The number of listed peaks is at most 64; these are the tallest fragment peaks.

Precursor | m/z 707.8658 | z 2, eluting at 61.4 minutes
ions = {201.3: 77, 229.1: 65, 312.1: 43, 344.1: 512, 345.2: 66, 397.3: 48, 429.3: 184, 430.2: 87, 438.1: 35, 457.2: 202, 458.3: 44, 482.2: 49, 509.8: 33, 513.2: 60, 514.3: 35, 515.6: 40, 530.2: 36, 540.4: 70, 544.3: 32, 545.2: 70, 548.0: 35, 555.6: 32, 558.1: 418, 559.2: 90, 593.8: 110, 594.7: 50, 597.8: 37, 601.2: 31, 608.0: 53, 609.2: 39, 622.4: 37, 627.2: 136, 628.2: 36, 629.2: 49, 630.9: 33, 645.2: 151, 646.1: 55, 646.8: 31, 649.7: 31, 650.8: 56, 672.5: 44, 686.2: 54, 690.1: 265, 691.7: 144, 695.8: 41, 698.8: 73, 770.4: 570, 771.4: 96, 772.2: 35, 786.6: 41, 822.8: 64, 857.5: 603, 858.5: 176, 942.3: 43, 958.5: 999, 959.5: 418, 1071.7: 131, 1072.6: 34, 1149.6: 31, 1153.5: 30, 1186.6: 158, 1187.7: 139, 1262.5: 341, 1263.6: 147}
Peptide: DIDITSPEFMIK[Label:13C(6)]
Confidence: high, 99%
PTMs: a heavy SILAC label on K12
Chemical formula: C57[13C]6H101N13O21S
Monoisotopic mass: 1413.7157 Da
Precursor error: +1.0 ppm
Intensity explained: 76%
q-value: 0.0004
Organism: Mus musculus
Precursor neutral mass: 1413.717 Da
Residues the ladder does not order: D1-I2, P7-E8
What each peak is:
y3: 397.3
y4: 544.3
y6: 770.4
y7: 857.5
y8: 958.5
y9: 1071.7
y10: 1186.6
y10++: 593.8
b2: 229.1
b3: 344.1
b4: 457.2
b5: 558.1
b6: 645.2
b10: 1149.6
b11: 1262.5
b5-H2O: 540.4
b6-H2O: 627.2
a5: 530.2
y7++ or a4: 429.3
b4 isotope: 458.3
b5 isotope: 559.2
b6-H2O isotope: 628.2
b6 isotope: 646.1
y6 isotope: 771.4
y7 isotope: 858.5
y8 isotope: 959.5
y9 isotope: 1072.6
y10 isotope: 1187.7
b11 isotope: 1263.6

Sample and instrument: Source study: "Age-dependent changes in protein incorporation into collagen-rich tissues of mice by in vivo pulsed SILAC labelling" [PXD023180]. Origin (species): Mus musculus. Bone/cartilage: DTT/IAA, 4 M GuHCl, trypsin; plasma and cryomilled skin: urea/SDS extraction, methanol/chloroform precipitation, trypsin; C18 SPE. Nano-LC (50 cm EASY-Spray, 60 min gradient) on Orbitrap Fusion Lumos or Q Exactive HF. Sample details: treatment: pulsed SILAC heavy lysine diet. Protease for the digest: trypsin. Acquired with CID fragmentation. MS2 resolution: low (0.5 m/z tolerance).